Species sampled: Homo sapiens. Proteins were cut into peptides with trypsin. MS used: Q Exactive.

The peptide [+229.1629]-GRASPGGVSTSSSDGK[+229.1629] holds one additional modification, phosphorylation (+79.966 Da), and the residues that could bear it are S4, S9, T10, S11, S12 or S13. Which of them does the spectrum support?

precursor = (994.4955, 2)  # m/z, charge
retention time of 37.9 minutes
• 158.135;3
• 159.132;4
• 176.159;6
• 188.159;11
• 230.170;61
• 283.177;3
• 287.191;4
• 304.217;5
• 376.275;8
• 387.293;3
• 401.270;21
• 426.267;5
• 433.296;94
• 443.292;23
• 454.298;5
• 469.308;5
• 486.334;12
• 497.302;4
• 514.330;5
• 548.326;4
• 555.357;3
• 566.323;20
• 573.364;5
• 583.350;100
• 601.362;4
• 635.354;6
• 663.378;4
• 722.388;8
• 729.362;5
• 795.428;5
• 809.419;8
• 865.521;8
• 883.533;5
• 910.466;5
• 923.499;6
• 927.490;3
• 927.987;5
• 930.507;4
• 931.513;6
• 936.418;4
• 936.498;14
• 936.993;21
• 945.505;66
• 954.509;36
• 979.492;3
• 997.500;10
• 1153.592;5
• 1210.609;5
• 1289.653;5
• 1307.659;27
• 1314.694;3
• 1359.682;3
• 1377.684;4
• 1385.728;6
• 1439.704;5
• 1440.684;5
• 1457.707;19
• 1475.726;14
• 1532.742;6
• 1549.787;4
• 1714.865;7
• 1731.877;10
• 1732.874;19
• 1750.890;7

The modification is placed on S4, which gives [+229.1629]-GRAS[+79.9663]PGGVSTSSSDGK[+229.1629]. A modification at S4 accounts for y(8) at 997.500, y(10) at 1153.592 and y(12) at 1307.659, whereas one at S9 does not. A fit to y(8) at 997.500, y(10) at 1153.592 and y(12) at 1307.659 is obtained with S4 and not with T10. Looking at y(6) at 809.419, y(8) at 997.500 and y(12) at 1307.659, the match is with S4, not with S11.

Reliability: secure, 99%
Fragment annotation: 376.275 y(1) +K[+229.1629]; 433.296 y(2) +G; 548.326 y(3) +D; 635.354 y(4) +S; 722.388 y(5) +S; 809.419 y(6) +S; 910.466 y(7) +T; 997.500 y(8) +S; 1153.592 y(10) +GV; 1210.609 y(11) +G; 1307.659 y(12) +P; 287.191 b(1) +[+229.1629]-G; 443.292 b(2) +R; 514.330 b(3) +A; 979.492 y(8)-H2O; 1289.653 y(12)-H2O; 426.267 b(2)-NH3; 497.302 b(3)-NH3; 583.350 b(4)-H3PO4; 1457.707 b(14)-H3PO4; 729.362 b(14)-H3PO4++; 486.334 a(3); 945.505 precursor-H3PO4++; 230.170 intact tag